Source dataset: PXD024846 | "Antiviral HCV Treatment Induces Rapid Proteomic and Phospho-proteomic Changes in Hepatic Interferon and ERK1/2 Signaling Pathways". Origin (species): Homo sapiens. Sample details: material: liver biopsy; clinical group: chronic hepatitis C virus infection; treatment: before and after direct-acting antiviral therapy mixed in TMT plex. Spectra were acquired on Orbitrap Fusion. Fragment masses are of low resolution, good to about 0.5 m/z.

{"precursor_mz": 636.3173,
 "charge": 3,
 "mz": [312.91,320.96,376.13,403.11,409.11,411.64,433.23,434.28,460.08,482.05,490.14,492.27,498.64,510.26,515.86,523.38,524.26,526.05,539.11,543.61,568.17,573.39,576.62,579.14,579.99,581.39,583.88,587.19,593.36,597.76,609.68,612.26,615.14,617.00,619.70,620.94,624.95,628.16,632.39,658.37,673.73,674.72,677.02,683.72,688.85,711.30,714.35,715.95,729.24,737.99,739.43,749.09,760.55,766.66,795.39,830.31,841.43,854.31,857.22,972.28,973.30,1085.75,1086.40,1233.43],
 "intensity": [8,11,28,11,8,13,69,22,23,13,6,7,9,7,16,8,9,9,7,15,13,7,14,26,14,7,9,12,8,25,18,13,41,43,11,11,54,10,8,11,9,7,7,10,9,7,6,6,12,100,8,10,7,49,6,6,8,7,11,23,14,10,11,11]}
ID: [TMT6plex]-IS[Phospho]EAFDLM[Oxidation]NQGK[TMT6plex]
Confidence in the match: firm, 99%
Molecular formula: C74[13C]8H134N17[15N]2O28PS
Theoretical neutral mass: 1905.9313 Da
Bond coverage: 8 of 11
From protein: All-trans-retinol dehydrogenase [NAD(+)] ADH4 (ADH4, P08319)
Precursor neutral mass: 1905.930 Da
Identified fragments: 376.13: y1 +K[TMT6plex], 433.23: y2 +G, 411.64: y5++ +M[Oxidation]NQ, 526.05: y7++ +DL, 510.26: b2 +[TMT6plex]-IS[Phospho], 857.22: b5 +EAF, 972.28: b6 +D, 543.61: b7++ +L, 617.00: b8++ +M[Oxidation], 673.73: b9++ +N, 737.99: b10++ +Q, 766.66: b11++ +G, 492.27: b2-H2O, 612.26: b4-H3PO4, 624.95: b9-H3PO4++, 688.85: b10-H3PO4++, 482.05: a2, 434.28: y2 M+1, 973.30: b6 M+1